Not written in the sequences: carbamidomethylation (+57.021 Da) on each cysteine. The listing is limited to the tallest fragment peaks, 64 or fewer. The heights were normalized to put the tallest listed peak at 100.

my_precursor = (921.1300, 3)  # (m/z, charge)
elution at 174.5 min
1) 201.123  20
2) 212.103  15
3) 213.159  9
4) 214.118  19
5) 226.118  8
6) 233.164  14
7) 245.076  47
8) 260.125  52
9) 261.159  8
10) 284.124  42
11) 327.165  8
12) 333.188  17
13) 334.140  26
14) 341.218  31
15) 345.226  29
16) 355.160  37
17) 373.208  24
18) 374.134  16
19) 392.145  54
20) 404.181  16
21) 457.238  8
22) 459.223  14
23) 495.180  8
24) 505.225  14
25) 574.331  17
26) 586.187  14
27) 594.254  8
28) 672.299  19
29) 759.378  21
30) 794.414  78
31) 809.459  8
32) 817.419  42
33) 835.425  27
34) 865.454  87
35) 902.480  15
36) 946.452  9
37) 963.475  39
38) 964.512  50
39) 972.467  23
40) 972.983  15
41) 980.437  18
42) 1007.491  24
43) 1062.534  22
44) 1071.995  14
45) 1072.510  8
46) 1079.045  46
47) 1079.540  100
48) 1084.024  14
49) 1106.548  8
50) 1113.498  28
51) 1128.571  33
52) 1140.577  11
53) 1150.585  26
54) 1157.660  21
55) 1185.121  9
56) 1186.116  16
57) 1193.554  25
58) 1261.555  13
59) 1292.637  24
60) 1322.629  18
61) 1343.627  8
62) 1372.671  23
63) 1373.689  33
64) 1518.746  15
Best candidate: EDFLVGRPPELGQGDADVAGYLQSAR via the M+1 peak [0.90]
Monoisotopic mass: 2759.3515 Da
Cleavages seen: 14 of 25
Source protein: L-fucose kinase (FCSK, Q8N0W3)
Matched peaks: 1079.540 -> y10 | 865.454 -> y8 | 794.414 -> y7 | 392.145 -> b3 | 964.512 -> y9 | 245.076 -> b2 | 1079.045 -> y21++ | 817.419 -> b7 | 963.475 -> y19-H2O++ | 1128.571 -> y22++ | 1150.585 -> y11 | 972.467 -> y19++ | 1062.534 -> y10-NH3 | 1322.629 -> y13 | 574.331 -> y5 | 333.188 -> y3 | 374.134 -> b3-H2O | 505.225 -> b4 | 233.164 -> int. FL-CO | 1140.577 -> b10 | 1185.121 -> y23++ | 213.159 -> int. LV | 261.159 -> int. FL

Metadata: Organism: Homo sapiens. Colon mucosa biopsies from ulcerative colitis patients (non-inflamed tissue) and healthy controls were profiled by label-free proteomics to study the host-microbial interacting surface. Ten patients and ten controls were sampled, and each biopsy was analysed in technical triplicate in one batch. Conditions of this sample: material: colon mucosa biopsy (sigmoid); clinical group: ulcerative colitis (non-inflamed tissue); method: nanoLC C18, Q Exactive Plus, positive DDA, label-free. Protease used: trypsin. Fragmentation mode: HCD.